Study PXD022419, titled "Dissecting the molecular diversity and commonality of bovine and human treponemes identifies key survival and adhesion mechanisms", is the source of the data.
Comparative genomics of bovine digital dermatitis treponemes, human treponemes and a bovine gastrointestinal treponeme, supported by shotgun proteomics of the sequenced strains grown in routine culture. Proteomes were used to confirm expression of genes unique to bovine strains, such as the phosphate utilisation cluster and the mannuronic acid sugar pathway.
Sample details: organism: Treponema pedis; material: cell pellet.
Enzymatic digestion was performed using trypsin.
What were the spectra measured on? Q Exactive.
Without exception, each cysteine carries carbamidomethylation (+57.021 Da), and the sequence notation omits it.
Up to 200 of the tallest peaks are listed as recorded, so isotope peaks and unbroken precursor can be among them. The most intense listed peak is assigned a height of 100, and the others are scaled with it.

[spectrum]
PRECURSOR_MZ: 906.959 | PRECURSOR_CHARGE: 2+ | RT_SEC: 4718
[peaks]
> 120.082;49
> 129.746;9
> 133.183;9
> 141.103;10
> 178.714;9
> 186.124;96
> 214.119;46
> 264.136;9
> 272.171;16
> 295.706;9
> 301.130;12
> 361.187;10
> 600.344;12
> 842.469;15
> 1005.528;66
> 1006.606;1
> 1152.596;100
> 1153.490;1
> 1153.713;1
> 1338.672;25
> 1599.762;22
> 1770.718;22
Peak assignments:
272.171 y2 +PR
600.344 y5 +SQI
842.469 y7 +EI
1005.528 y8 +Y
1152.596 y9 +F
1338.672 y10 +W
1599.762 y12 +FN
214.119 b2 +NV
361.187 b3 +F
186.124 a2
301.130 internal NW
120.082 imm. F
Sequence: NVFNWFYEISQIPR, probability 99%
Theoretical neutral mass: 1811.8995 Da
Backbone bonds with an ion: 8 of 13
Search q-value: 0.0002
Source protein: Cytosol non-specific dipeptidase (TPE_1481, S6A3Z7)
Protein positions: 11-24
Observed mass: 1811.903 Da
Order not fixed by the main ion series: N1-V2, E8-I9, S10-I12, P13-R14